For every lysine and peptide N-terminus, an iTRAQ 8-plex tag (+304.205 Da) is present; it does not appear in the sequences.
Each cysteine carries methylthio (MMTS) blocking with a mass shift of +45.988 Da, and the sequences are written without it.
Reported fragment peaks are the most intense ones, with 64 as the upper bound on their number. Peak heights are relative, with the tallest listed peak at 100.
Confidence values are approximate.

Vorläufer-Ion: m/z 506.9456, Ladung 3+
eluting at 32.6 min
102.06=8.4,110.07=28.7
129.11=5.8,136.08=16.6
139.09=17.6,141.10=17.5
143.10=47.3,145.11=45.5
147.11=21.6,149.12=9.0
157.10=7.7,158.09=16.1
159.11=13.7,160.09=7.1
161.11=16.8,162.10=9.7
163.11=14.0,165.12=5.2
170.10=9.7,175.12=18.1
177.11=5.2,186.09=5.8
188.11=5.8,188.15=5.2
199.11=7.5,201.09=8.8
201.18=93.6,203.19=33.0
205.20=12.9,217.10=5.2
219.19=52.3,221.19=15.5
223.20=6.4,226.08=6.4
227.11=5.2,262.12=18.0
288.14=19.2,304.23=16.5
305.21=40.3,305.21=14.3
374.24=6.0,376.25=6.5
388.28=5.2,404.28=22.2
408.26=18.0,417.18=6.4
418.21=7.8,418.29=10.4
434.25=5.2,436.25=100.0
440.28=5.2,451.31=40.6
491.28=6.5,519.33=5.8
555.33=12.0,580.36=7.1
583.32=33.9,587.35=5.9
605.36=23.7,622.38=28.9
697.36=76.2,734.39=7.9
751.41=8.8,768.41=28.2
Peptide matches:
#1 MFNAENGK 0.99
Modified residues: only the fixed ones
Elemental formula: C52[13C]14H107N17[15N]2O19S
Calculated mass: 1517.8122 Da
Precursor mass error: +1.8 ppm
Share of listed intensity explained: 35%
Bond coverage: 6 of 7
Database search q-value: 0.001
Protein: Transaldolase (TALDO1, P37837)
Protein positions: 330-337
Taxon: Homo sapiens
Residues the ladder does not order: N6-G7
Explained peaks: 305.21 [cleaved tag]; 408.26 [a1]; 436.25 [b1]; 451.31 [y1]; 555.33 [a2]; 583.32 [b2]; 605.36 [y3-NH3]; 622.38 [y3]; 697.36 [b3]; 734.39 [y4-NH3]; 751.41 [y4]; 768.41 [b4]

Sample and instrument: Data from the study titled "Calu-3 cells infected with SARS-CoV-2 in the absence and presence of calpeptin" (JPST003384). The sample material stems from Homo sapiens. The sample: strain: Calu-3; material: cells. The digest was prepared with trypsin. MS instrument: TripleTOF 5600.